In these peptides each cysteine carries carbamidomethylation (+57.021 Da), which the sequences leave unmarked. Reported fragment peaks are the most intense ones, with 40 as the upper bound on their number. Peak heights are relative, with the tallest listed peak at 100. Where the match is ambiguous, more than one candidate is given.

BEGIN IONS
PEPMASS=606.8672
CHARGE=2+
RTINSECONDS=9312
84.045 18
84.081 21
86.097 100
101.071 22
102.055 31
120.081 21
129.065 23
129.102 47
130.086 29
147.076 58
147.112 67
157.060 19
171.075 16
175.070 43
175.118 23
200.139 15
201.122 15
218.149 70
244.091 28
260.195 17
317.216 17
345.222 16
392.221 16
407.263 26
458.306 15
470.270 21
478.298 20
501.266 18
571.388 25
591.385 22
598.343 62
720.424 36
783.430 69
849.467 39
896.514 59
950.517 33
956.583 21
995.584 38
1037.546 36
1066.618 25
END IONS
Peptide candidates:
- RVVDLAEIVAK [0.99]
Matched intensity: 51% | Backbone bonds with an ion: 5 of 10 | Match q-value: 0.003 | Precursor neutral mass: 1211.720 Da | Specificity: one end was not made by the enzyme
Peak identities:
147.112 → y1
218.149 → y2
317.216 → y3
470.270 → b4
783.430 → b7
392.221 → b7^2
896.514 → b8
995.584 → b9
1066.618 → b10
129.102 → y1-H2O
130.086 → y1-NH3
200.139 → y2-H2O
201.122 → y2-NH3
84.045 → imm. E-H2O
84.081 → imm. K-NH3
86.097 → imm. L/I
102.055 → imm. E

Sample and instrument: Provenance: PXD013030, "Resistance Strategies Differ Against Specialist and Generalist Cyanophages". Proteins extracted in 2% SDC with sonication, reduced, alkylated and digested twice with trypsin, desalted on C18 tips; label-free reverse-phase nanoLC (180 min gradient) on a Q Exactive Plus, positive mode, top-10 HCD. Sample conditions: organism: Synechococcus; treatment: cyanophage infection. Digestion of the proteins employed trypsin. Fragmentation = HCD.